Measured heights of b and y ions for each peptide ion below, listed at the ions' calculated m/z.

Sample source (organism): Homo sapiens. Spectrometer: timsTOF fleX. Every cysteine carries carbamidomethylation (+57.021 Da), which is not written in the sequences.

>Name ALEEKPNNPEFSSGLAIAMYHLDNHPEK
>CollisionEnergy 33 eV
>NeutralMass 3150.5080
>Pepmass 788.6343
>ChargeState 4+
[1015.494:100] "y18 2+"
[426.714:79] "y7 2+"
[635.309:78] "b11 2+"
[642.296:75] "y10 2+"
[898.443:72] "y16 2+"
[497.254:69] "b9 2+"
[734.356:68] "y12 2+"
[941.959:66] "y17 2+"
[896.447:60] "b8"
[899.455:58] "b17 2+"
[561.775:57] "b10 2+"
[854.927:55] "y15 2+"
[443.214:54] "b4"
[448.727:52] "b8 2+"
[1128.541:48] "y20 2+"
[677.814:48] "y11 2+"
[510.267:46] "y4"
[826.417:45] "y14 2+"
[1283.584:45] "y10"
[769.875:43] "y13 2+"
[1150.554:43] "b21 2+"
[678.825:41] "b12 2+"
[668.361:39] "b6"
[373.208:38] "y3"
[1291.111:37] "y23 2+"
[722.341:33] "b13 2+"
[314.171:30] "b3"
[571.309:30] "b5"
[842.912:28] "b16 2+"
[852.421:27] "y7"
[1080.015:24] "y19 2+"
[782.404:16] "b7"
[1122.543:9] "b10"

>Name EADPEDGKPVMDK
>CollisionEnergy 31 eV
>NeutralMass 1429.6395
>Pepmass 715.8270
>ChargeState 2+
[717.396:100] "y6"
[842.353:81] "b8"
[589.301:72] "y5"
[774.418:67] "y7"
[889.445:62] "y8"
[1018.487:53] "y9"
[1115.540:36] "y10"

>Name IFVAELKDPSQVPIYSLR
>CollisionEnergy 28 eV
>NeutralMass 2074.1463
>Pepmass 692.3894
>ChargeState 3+
[748.435:100] "y6"
[858.470:100] "y15 2+"
[374.721:95] "y6 2+"
[664.366:95] "b12 2+"
[614.832:70] "b11 2+"
[1327.726:66] "b12"
[981.538:62] "y17 2+"
[651.382:61] "y5"
[538.298:57] "y4"
[758.430:56] "y13 2+"
[261.160:55] "b2"
[908.004:52] "y16 2+"
[916.514:35] "b8"
[847.504:33] "y7"
[1159.647:26] "y10"

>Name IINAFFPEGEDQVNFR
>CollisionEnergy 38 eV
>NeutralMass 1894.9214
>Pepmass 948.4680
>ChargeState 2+
[341.218:100] "b3"
[227.175:55] "b2"
[559.324:50] "b5"
[1190.544:47] "y10"
[1460.706:39] "b13"
[1484.680:39] "y12"
[706.392:35] "b6"
[1337.612:32] "y11"
[663.357:30] "y5"
[1093.491:29] "y9"
[778.384:21] "y6"
[803.445:19] "b7"
[932.488:17] "b8"
[412.255:15] "b4"

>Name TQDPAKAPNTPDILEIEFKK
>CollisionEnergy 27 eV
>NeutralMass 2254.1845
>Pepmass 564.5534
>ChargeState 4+
[618.796:100] "b12 2+"
[772.422:81] "y13 2+"
[664.403:80] "y5"
[675.338:74] "b13 2+"
[510.310:71] "y8 2+"
[561.283:65] "b11 2+"
[512.757:55] "b10 2+"
[956.033:51] "y17 2+"
[871.988:48] "y15 2+"
[616.350:46] "y10 2+"
[906.529:45] "y7"
[551.319:42] "y4"
[345.140:41] "b3"
[793.445:39] "y6"
[1231.693:38] "y10"
[422.276:34] "y3"
[1236.585:33] "b12"
[442.193:32] "b4"
[1019.614:32] "y8"
[923.458:29] "b9"
[1134.641:25] "y9"
[712.362:22] "b7"
[807.940:20] "y14 2+"
[641.325:19] "b6"

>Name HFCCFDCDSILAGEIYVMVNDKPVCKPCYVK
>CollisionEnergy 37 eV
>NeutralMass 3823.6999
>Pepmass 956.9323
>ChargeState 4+
[1150.068:100] "y19 2+"
[1150.575:81] "y9"
[728.278:74] "b11 2+"
[615.194:62] "b9 2+"
[1121.557:58] "y18 2+"
[918.962:55] "y15 2+"
[1242.128:53] "y21 2+"
[869.428:45] "y14 2+"
[1000.494:45] "y16 2+"
[1342.186:36] "y23 2+"
[1278.670:36] "y10"
[867.291:30] "b6"
[752.264:19] "b5"
[1057.036:18] "y17 2+"
[445.165:17] "b3"
[1185.586:16] "y20 2+"
[1399.700:10] "y24 2+"
[1229.381:8] "b9"